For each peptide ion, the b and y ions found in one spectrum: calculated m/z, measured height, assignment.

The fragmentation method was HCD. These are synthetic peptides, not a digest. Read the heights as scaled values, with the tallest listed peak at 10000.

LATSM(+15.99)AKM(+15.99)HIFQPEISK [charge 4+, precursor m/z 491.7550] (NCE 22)
185.128 1702 <b2>
287.166 213 <y5++>
347.229 213 <y3>
372.856 106 <b10+++>
421.879 213 <b11+++>
464.565 319 <b12+++>
481.271 213 <y8++>
502.239 532 <b9++>
560.281 319 <y14+++>
573.324 1170 <y5>
593.964 10000 <y15+++>
617.643 6597 <y16+++>
696.344 213 <b12++>
701.383 213 <y6>
809.392 106 <b14++>
848.451 638 <y7>

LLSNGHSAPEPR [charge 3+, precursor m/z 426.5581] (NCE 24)
227.175 1100 <b2>
249.637 200 <y4++>
272.172 2500 <y2>
397.201 500 <y7++>
425.712 500 <y8++>
482.733 400 <y9++>
498.267 1100 <y4>
526.249 10000 <y10++>
569.304 600 <y5>
582.791 3501 <y11++>
656.336 1200 <y6>
850.417 100 <y8>

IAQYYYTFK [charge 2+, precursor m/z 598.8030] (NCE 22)
147.113 700 <y1>
185.128 9800 <b2>
294.181 1100 <y2>
313.187 6602 <b3>
361.181 400 <y5++>
395.229 2400 <y3>
476.250 1100 <b4>
506.742 10000 <y7++>
542.261 2100 <y8++>
558.292 2900 <y4>
639.314 400 <b5>
721.356 3899 <y5>
802.377 200 <b6>
884.419 7998 <y6>
1012.477 7202 <y7>
1083.515 4800 <y8>